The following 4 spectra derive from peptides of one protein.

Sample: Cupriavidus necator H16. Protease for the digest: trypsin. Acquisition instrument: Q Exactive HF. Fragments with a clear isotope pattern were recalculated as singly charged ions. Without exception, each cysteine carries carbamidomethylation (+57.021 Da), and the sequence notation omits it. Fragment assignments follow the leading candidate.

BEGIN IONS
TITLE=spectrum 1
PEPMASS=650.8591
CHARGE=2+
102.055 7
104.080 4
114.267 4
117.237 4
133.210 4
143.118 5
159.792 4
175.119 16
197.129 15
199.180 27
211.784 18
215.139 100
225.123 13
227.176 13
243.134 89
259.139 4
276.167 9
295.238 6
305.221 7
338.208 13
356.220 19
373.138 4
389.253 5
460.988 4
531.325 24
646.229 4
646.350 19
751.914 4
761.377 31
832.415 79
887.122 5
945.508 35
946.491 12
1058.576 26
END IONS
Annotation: 102.06 (a1); 175.12 (y1); 199.18 (internal LL-28); 215.14 (a2); 225.12 (b2-18); 227.18 (internal LL); 243.13 (b2); 259.14 (y2-17); 276.17 (y2); 338.21 (b3-18); 356.22 (b3); 373.14 (internal ADDA); 389.25 (y3); 531.33 (y5); 646.35 (y6); 761.38 (y7); 832.42 (y8); 945.51 (y9); 1058.58 (y10)
Peptide call: ELLLADDAALTR (99%)

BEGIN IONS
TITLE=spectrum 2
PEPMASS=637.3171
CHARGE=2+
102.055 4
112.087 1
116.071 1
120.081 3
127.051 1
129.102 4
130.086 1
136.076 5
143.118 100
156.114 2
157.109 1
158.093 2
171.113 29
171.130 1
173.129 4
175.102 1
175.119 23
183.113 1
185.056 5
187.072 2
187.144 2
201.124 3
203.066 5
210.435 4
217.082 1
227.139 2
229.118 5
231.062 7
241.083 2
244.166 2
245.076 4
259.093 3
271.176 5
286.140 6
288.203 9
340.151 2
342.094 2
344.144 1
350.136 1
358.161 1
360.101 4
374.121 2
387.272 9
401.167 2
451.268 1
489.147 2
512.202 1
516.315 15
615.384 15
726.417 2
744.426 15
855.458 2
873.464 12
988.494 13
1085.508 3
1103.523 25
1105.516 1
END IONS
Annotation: 102.06 (E immonium); 112.09 (R-17 immonium); 143.12 (a2); 157.11 (y1-18); 158.09 (y1-17); 171.11 (b2); 175.12 (y1); 201.12 (internal LD-28); 203.07 (internal DD-28); 217.08 (internal DE-28); 229.12 (internal LD); 231.06 (internal DD); 241.08 (internal EE-18); 245.08 (internal DE); 259.09 (internal EE); 271.18 (y2-17); 286.14 (b3); 288.20 (y2); 340.15 (internal EEV-18); 342.09 (internal DDE-18); 344.14 (internal LDD); 358.16 (internal EEV); 360.10 (internal DDE); 374.12 (internal DEE); 387.27 (y3); 401.17 (b4); 489.15 (internal DDEE); 512.20 (b5-18); 516.32 (y4); 615.38 (y5); 726.42 (y6-18); 744.43 (y6); 855.46 (y7-18); 873.46 (y7); 988.49 (y8); 1085.51 (y9-18); 1103.52 (y9)
Peptide call: GLDDEEVEVIR (99%)

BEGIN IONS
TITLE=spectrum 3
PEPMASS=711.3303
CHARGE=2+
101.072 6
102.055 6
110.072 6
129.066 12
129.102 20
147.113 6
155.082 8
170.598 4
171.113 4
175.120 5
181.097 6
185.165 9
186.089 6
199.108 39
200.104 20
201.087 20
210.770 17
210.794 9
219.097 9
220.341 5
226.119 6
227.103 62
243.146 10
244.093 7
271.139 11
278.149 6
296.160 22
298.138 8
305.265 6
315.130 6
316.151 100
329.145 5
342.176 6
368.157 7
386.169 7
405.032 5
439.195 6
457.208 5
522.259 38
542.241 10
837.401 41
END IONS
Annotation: 101.07 (a2); 102.06 (E immonium); 129.07 (b2); 171.11 (internal PT-28); 181.10 (internal PT-18); 199.11 (internal PT); 200.10 (b3); 201.09 (y2-18); 219.10 (y2); 226.12 (internal QP); 227.10 (internal PE); 243.15 (a4); 244.09 (internal DQ); 271.14 (b4); 278.15 (internal PPT-18); 296.16 (internal PPT); 298.14 (y3-18); 315.13 (internal ADQ); 316.15 (y3); 329.15 (internal AAAD); 342.18 (b5); 386.17 (internal AADQ); 439.20 (b6-18); 457.21 (b6); 522.26 (internal PPTPE); 542.24 (y5); 837.40 (y8)
Peptide call: AGAAADQPPTPEPEA (99%)

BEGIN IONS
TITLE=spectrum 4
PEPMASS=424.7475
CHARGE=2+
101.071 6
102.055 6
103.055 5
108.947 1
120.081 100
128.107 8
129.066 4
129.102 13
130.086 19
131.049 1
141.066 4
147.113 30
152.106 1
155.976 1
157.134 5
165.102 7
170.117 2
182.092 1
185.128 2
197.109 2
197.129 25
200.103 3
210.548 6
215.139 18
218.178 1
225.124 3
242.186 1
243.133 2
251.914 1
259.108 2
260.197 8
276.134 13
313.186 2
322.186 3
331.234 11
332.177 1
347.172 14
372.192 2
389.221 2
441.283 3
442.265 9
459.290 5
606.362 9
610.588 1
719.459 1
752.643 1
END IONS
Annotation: 101.07 (Q immonium); 102.06 (a1); 120.08 (F immonium); 129.10 (y1-18); 130.09 (y1-17); 147.11 (y1); 157.13 (internal AI-28); 185.13 (internal AI); 200.10 (internal QA); 215.14 (a2); 225.12 (b2-18); 242.19 (y2-18); 243.13 (b2); 260.20 (y2); 276.13 (internal FQ); 313.19 (internal QAI); 331.23 (y3); 347.17 (internal FQA); 372.19 (b3-18); 389.22 (internal LFQ); 441.28 (y4-18); 442.27 (y4-17); 459.29 (y4); 606.36 (y5)
Peptide call: ELFQAIK (99%)

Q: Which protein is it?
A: Dual-action ribosomal maturation protein DarP (darP, Q0K886).

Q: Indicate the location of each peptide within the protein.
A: GLDDEEVEVIR (95-105), ELLLADDAALTR (130-141), ELFQAIK (176-182), AGAAADQPPTPEPEA (192-206).

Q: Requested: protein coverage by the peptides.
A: Residues covered: 45; residues in the protein: 206; coverage: 22%.